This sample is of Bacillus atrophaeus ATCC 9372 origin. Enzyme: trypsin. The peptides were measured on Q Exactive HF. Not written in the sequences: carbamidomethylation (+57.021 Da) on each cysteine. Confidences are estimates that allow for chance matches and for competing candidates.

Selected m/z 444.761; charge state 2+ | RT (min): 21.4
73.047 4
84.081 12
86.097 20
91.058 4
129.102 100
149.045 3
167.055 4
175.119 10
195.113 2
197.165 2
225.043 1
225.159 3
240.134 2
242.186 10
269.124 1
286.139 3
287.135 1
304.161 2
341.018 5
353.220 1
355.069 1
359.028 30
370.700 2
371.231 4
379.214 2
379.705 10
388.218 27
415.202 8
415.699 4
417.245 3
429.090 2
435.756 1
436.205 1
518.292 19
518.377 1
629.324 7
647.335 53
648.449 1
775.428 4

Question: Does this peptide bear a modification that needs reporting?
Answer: None.

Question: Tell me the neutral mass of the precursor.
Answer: It comes to 887.507 Da, via (m/z − 1.00728) × 2.

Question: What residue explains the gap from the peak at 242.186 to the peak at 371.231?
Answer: The difference is 129.045, which corresponds to glutamate (E), residue mass 129.043.

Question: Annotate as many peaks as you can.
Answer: 175.119 y1, 304.161 y2, 417.245 y3, 518.292 y4, 647.335 y5, 775.428 y6, 388.218 y6^2+, 242.186 b2, 371.231 b3, 287.135 y2-NH3, 629.324 y5-H2O, 379.214 y6-H2O^2+, 379.705 y6-NH3^2+, 225.159 b2-NH3, 353.220 b3-H2O, 435.756 parent-H2O^2+, 84.081 imm K-NH3, 86.097 imm L/I

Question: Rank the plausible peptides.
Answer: LKETLER
Est. probability: 99%

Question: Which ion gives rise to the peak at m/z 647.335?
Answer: m/z 647.335 is y5: the last 5 residues (ETLER), charge 1+.